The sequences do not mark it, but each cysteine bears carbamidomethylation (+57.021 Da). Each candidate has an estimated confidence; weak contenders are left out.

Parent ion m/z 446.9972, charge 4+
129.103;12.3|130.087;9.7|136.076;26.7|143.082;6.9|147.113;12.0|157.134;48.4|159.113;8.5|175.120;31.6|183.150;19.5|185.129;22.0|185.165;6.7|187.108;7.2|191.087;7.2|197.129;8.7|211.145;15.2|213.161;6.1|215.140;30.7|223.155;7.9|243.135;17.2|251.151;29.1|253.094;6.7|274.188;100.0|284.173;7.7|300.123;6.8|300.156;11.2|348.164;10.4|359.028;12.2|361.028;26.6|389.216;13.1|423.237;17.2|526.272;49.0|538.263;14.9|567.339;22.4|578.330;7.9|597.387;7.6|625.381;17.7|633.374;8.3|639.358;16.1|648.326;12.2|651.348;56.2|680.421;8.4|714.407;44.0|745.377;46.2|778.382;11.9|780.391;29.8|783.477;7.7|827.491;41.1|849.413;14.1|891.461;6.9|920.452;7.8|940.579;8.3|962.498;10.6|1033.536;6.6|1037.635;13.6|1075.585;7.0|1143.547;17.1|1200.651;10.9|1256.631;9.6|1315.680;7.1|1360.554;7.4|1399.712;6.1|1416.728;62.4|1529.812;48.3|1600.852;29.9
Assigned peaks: 175.12 is y1, 274.19 is y2, 389.22 is y3, 526.27 is y4, 639.36 is y5, 1200.65 is y9, 1315.68 is y10, 1416.73 is y11, 1529.81 is y12, 1600.85 is y13, 185.13 is b2, 1033.54 is b9, 1399.71 is y11-NH3, 157.13 is a2, 136.08 is immonium Y
Putative peptide: LAALTDRYELLHDVR
Match confidence: 0.99
Lower-ranked matches: n/a
Mods: none
Calculated monoisotopic mass: 1783.9581 Da
Mass error: +0.9 ppm
Intensity explained: 39%
Source protein: Putrescine aminotransferase (patA1, A0ABY3YVX3)
Location: 338-352
Neutral mass: 1783.960 Da
Order not shown by the fragments: L1-A2, R7-E9

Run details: Material from Streptomyces rimosus subsp. rimosus was analysed. Sample conditions: material: cells. The digesting enzyme was trypsin. Instrument for these spectra: Q Exactive HF. Multiply charged fragments may be listed at their singly charged m/z, since the data were charge-deconvoluted.